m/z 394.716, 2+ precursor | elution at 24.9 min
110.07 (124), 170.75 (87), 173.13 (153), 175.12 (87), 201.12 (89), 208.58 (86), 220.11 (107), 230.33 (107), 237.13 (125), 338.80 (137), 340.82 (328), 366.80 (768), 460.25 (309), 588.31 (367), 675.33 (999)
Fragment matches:
mz,ion
175.12,y1+
460.25,y4+
588.31,y5+
675.33,y6+
201.12,b2+
173.13,a2+
Likeliest peptide: ISQDVAR
Confidence: 98%
Molecular formula: C32H57N11O12
Backbone bonds with an ion: 4 of 6
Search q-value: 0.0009
Protein's organism: Vibrio cholerae

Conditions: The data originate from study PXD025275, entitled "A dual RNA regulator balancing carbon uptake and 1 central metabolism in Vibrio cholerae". Organism(s): Vibrio cholerae O1 biovar El Tor str. N16961. Protein digestion was performed with trypsin. Fragmentation by HCD; spectra measured on Q Exactive Plus.